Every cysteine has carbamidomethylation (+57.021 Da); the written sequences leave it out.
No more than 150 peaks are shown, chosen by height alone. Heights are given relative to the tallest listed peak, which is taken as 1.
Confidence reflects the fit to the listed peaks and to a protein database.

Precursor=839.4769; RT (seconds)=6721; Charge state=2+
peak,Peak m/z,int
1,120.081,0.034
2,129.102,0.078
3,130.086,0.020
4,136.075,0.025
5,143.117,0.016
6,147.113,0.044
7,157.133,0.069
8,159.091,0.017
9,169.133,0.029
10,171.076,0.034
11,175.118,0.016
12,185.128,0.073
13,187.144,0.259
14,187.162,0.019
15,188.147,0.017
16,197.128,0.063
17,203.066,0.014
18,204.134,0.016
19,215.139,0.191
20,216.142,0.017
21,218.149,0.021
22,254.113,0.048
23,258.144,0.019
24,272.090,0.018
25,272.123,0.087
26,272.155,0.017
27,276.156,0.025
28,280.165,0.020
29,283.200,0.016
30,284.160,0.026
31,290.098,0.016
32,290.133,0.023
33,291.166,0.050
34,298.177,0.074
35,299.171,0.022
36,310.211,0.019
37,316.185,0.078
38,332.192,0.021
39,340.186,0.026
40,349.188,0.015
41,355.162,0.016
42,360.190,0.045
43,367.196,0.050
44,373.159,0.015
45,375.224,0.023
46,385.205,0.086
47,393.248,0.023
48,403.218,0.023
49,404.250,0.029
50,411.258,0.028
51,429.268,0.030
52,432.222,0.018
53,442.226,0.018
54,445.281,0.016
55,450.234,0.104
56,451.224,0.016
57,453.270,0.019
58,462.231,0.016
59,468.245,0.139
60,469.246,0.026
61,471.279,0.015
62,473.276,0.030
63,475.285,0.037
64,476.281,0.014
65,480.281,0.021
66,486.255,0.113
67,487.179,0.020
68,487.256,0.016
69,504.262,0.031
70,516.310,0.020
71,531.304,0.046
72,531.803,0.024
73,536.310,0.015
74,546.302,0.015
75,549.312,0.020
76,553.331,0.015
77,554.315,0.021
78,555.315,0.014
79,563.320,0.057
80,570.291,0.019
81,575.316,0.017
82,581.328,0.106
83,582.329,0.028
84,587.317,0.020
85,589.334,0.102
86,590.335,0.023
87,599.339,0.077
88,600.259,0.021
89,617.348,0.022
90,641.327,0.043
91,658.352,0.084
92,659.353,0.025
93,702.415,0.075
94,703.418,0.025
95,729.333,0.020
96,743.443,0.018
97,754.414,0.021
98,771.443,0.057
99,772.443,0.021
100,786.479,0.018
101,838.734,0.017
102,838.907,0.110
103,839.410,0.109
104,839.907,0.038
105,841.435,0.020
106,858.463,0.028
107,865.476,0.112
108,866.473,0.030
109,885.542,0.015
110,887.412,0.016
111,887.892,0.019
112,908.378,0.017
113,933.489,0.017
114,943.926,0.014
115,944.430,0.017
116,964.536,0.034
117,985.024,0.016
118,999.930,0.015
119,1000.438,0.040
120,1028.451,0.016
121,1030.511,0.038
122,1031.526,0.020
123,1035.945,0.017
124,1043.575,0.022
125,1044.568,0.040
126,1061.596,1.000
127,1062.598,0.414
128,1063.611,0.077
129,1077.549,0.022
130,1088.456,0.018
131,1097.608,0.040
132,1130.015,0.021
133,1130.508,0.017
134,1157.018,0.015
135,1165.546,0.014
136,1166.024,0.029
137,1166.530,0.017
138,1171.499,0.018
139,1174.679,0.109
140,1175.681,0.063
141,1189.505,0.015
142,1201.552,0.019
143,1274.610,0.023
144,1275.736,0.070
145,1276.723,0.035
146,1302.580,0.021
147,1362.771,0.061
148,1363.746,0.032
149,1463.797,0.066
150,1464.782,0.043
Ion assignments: 147.113 (y1+), 204.134 (y2+), 291.166 (y3+), 404.250 (y4+), 475.285 (y5+), 589.334 (y6+), 702.415 (y7+), 865.476 (y8+), 964.536 (y9+), 1061.596 (y10+), 531.304 (y10++), 1174.679 (y11+), 1275.736 (y12+), 1362.771 (y13+), 1463.797 (y14+), 215.139 (b2+), 316.185 (b3+), 403.218 (b4+), 504.262 (b5+), 617.348 (b6+), 129.102 (y1-H2O+), 130.086 (y1-NH3+), 1043.575 (y10-H2O+), 1044.568 (y10-NH3+), 197.128 (b2-H2O+), 298.177 (b3-H2O+), 385.205 (b4-H2O+), 486.255 (b5-H2O+), 599.339 (b6-H2O+), 187.144 (a2+), 375.224 (a4+), 157.133 (int AL-CO), 185.128 (int AL), 258.144 (int LSG), 272.123 (int TST-H2O), 290.133 (int TST), 299.171 (int LNA), 310.211 (int LPV), 360.190 (int PVY), 411.258 (int TLPV), 462.231 (int YLNA), 473.276 (int LPVY), 587.317 (int PVYLN), 658.352 (int PVYLNA), 136.075 (immonium Y), 188.147 (a2+ iso1), 216.142 (b2+ iso1), 487.256 (b5-H2O+ iso1), 531.803 (y10++ iso1), 590.335 (y6+ iso1), 659.353 (int PVYLNA iso1), 703.418 (y7+ iso1), 866.473 (y8+ iso1), 1062.598 (y10+ iso1), 1175.681 (y11+ iso1)
Best candidate: TLTSTLPVYLNALSGK, 99%
Mods: none
Molecular formula: C76H128N18O24
Calculated monoisotopic mass: 1676.9349 Da
Mass error: +2.6 ppm
Matched intensity: 62%
Backbone bonds with an ion: 14 of 15
Organism: Bacillus atrophaeus
Precursor neutral mass: 1676.939 Da

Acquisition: The sample material stems from Bacillus atrophaeus ATCC 9372. Sample conditions: strain: ATCC 9372; material: spores; extract: SDS-PAGE single band, trypsin digest. Proteolytic enzyme: trypsin. Measurements were performed with Q Exactive HF as the instrument.